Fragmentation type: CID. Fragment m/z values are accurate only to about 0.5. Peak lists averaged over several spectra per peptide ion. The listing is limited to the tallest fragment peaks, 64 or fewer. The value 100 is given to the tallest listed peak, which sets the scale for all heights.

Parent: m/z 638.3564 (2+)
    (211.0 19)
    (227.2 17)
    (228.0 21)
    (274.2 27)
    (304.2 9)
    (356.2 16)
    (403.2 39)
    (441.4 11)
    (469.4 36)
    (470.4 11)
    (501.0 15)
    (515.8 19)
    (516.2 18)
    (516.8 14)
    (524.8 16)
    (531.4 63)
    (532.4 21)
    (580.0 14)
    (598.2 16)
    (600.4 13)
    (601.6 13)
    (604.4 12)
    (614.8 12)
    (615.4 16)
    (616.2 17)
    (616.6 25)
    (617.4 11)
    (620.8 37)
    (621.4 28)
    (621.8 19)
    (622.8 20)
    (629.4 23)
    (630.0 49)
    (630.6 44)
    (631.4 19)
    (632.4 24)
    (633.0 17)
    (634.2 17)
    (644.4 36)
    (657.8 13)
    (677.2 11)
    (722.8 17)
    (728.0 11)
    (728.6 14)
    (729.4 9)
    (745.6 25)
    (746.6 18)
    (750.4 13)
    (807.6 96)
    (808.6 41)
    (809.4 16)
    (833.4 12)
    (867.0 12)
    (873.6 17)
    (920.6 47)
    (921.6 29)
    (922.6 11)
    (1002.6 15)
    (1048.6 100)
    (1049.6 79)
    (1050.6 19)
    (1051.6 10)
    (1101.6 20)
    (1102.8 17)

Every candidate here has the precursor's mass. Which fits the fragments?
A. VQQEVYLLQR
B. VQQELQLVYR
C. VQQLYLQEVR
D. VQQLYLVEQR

The answer is C, VQQLYLQEVR. b and y ion matches: 6 for A, 7 for B, 16 for C and 12 for D.

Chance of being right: 99%
Ions assigned: b2-NH3 (211.0); b2 (228.0); y2 (274.2); b3 (356.2); y3 (403.2); a4 (441.4); b4 (469.4); b4 13C (470.4); y8^2+ (524.8); y4 (531.4); y4 13C (532.4); b5-NH3 (615.4); p-H2O^2+ (629.4); b5 (632.4); y5 (644.4); b6 (745.6); y6 (807.6); y6 13C (808.6); b7 (873.6); y7 (920.6); y7 13C (921.6); b8 (1002.6); y8 (1048.6); y8 13C (1049.6); b9 (1101.6)